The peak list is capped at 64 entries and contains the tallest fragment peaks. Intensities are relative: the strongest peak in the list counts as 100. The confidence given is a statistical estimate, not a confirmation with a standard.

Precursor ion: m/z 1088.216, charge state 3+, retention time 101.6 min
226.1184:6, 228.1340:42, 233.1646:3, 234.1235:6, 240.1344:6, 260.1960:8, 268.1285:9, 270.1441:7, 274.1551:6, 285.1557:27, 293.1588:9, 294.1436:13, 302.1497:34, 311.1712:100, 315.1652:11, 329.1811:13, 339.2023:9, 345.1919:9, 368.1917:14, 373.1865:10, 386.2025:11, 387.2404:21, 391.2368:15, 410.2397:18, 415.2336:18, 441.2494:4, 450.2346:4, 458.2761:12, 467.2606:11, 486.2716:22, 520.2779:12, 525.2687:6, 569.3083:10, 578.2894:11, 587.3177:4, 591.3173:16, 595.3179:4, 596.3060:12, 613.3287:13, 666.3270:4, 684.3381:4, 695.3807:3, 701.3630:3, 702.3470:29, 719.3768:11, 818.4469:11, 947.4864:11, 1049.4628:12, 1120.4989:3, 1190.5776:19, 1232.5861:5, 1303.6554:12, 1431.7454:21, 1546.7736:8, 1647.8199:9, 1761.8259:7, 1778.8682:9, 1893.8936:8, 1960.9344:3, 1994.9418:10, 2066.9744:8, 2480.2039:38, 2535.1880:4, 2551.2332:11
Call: NITVNAVAPGFIATDMTDKLNEEVQAEMLK, 99%
PTMs: none
Elemental formula: C141H232N36O48S2
Monoisotopic mass: 3261.6261 Da
Intensity explained: 76%
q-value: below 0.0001
From protein: 3-oxoacyl-[acyl-carrier-protein] reductase (fabG, A0A0B6AA62)
Organism: Priestia megaterium
Measured neutral mass: 3261.626 Da
Residues the ladder does not order: N1-I2, V4-A6, P9-A13, N21-E22, L29-K30
Annotation: 226.1184 = internal APG, 228.1340 = b2, 260.1960 = y2, 285.1557 = internal VNA, 302.1497 = internal PGF, 311.1712 = b3-H2O, 315.1652 = internal TVN, 329.1811 = b3, 339.2023 = internal AVAP, 373.1865 = internal APGF, 386.2025 = internal TVNA, 391.2368 = y3, 410.2397 = b4-H2O, 415.2336 = internal PGFI, 486.2716 = internal PGFIA, 520.2779 = y4, 525.2687 = b5-NH3, 587.3177 = internal PGFIAT, 591.3173 = y5, 595.3179 = b6-H2O, 596.3060 = b6-NH3, 613.3287 = b6, 695.3807 = b7-NH3, 701.3630 = y6-H2O, 702.3470 = y6-NH3, 719.3768 = y6, 818.4469 = y7, 947.4864 = y8, 1190.5776 = y10, 1303.6554 = y11, 1431.7454 = y12, 1546.7736 = y13, 1647.8199 = y14, 1761.8259 = y15-NH3, 1778.8682 = y15, 1893.8936 = y16, 1994.9418 = y17, 2480.2039 = y22, 2551.2332 = y23

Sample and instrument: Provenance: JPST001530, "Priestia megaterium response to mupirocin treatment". Material from Priestia megaterium NBRC 15308 = ATCC 14581 was analysed. Proteomic analysis of Priestia megaterium cells on a Q Exactive mass spectrometer. Experimental condition: strain: NBRC 15308 (ATCC 14581). The peptides result from digestion with trypsin. Instrument = Q Exactive.